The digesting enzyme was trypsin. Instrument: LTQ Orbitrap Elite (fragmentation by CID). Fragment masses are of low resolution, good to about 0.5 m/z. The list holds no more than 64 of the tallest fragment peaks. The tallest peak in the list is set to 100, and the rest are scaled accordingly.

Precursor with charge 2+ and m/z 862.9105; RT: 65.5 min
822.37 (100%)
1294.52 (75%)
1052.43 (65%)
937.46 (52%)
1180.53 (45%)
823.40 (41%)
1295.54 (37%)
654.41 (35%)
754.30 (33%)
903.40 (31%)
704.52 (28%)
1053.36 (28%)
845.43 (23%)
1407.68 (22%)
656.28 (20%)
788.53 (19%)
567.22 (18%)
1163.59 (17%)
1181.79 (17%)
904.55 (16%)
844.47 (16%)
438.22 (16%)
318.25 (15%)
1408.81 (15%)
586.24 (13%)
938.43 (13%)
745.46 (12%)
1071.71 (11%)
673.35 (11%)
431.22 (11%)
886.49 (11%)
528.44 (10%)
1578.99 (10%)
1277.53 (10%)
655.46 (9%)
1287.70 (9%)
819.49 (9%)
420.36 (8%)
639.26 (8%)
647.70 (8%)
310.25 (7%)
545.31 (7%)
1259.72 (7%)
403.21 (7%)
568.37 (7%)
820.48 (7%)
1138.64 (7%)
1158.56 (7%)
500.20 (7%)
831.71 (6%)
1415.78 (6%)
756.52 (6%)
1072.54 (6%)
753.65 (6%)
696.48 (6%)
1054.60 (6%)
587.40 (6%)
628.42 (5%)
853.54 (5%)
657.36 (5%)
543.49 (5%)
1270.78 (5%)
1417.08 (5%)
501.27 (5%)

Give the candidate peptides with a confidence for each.
FAVLNQDDPASEQYK
Certainty: secure

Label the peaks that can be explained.
y2 (310.25), b3 (318.25), b4 (431.22), y3 (438.22), b5 (545.31), y4 (567.22), y4 isotope (568.37), y11²⁺ (647.70), y5 (654.41), y5 isotope (655.46), b6-NH3 (656.28), b6-NH3 isotope (657.36), b6 (673.35), y12²⁺ (704.52), y13²⁺ (754.30), b7 (788.53), y7 (822.37), y7 isotope (823.40), b8-NH3 (886.49), b8 (903.40), b8 isotope (904.55), y8 (937.46), y8 isotope (938.43), y9 (1052.43), y9 isotope (1053.36), b11 (1158.56), y10 (1180.53), y11-NH3 (1277.53), b12 (1287.70), y11 (1294.52), y11 isotope (1295.54), y12 (1407.68), y12 isotope (1408.81), b13 (1415.78)

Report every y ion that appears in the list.
y2, y3, y4, y5, y7, y8, y9, y10, y11, y12 and y13.

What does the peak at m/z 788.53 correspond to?
You are looking at b7 at m/z 788.53, which corresponds to the first 7 residues (FAVLNQD), charge 1+.

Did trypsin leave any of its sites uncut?
It has none.

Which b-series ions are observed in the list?
b3, b4, b5, b6, b7, b8, b11, b12 and b13.